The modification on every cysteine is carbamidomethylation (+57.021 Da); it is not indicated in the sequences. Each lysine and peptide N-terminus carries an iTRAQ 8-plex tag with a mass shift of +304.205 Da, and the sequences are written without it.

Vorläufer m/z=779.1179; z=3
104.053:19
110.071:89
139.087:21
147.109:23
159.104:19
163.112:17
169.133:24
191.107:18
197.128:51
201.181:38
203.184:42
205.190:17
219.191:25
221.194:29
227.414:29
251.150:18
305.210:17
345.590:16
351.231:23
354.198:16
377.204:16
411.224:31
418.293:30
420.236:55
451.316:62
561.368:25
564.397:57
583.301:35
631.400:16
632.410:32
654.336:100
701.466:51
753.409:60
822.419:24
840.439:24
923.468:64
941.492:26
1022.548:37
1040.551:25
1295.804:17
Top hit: DYAVSTVPVVDALHLK
Probability: 0.99
Modified residues: only the fixed ones
Calculated mass: 2334.3409 Da
Matched intensity: 66%
Bond coverage: 10 of 15
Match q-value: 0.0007
Stretches of unproven order: P8-L13
Marked peaks:
110.071  immonium H
169.133  internal VP-CO
197.128  internal VP
251.150  internal LH
305.210  whole tag
351.231  y3(2+)
411.224  internal PVVD
420.236  b1
451.316  y1
564.397  y2
583.301  b2
654.336  b3
701.466  y3
753.409  b4
822.419  b5-H2O
840.439  b5
923.468  b6-H2O
941.492  b6
1022.548  b7-H2O
1040.551  b7
1295.804  y9

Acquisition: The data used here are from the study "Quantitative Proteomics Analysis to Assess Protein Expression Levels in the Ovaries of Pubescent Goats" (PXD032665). Derived from Capra hircus. Sample details: strain: Anhui white goat; material: ovary; itraq mix: prepubertal and pubertal ovaries. The peptides result from digestion with trypsin. MS used: Q Exactive HF.